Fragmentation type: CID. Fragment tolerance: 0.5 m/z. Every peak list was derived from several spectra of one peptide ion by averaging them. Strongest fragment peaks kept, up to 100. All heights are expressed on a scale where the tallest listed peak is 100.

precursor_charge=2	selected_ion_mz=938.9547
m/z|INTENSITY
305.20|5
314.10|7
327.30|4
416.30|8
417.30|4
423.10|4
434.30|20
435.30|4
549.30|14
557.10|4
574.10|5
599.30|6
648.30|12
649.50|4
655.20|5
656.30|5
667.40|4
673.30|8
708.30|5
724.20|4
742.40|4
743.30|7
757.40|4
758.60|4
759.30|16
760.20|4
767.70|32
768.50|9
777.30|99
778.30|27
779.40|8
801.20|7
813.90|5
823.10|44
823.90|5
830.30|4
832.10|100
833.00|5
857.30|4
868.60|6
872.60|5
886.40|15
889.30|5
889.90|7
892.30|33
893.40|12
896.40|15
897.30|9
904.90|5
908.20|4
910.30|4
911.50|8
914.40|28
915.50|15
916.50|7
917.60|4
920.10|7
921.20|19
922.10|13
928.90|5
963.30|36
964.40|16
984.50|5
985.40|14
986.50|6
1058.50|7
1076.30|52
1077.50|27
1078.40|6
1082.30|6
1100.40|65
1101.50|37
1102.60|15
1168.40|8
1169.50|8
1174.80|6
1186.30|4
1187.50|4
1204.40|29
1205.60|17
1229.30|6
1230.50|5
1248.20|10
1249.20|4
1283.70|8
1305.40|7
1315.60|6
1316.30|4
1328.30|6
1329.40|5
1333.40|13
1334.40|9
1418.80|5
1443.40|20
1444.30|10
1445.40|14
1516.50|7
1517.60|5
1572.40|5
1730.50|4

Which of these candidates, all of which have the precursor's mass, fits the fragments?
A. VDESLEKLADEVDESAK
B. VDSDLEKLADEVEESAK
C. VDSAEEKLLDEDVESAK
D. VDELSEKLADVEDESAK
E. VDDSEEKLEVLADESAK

Choice A (VDESLEKLADEVDESAK). Count the b and y ions that match: 26 for A, 9 for B, 17 for C, 23 for D and 13 for E.

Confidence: secure, 99%
Peak identities:
832.10 y(15)^2+
777.30 y(7)
1100.40 b(10)
1076.30 y(10)
1101.50 b(10) 13C
963.30 y(9)
892.30 y(8)
767.70 y(14)^2+
1204.40 y(11)
914.40 b(8)
778.30 y(7) 13C
1077.50 y(10) 13C
434.30 y(4)
1205.60 y(11) 13C
759.30 y(7)-18
964.40 y(9) 13C
896.40 b(8)-18
886.40 a(8)
915.50 b(8) 13C
985.40 b(9)
549.30 y(5)
1333.40 y(12)
648.30 y(6)
893.40 y(8) 13C
1334.40 y(12) 13C
673.30 b(6)
801.20 b(7)
986.50 b(9) 13C
1315.60 y(12)-18
655.20 b(6)-18
305.20 y(3)
889.30 y(16)^2+
667.40 y(12)^2+
435.30 y(4) 13C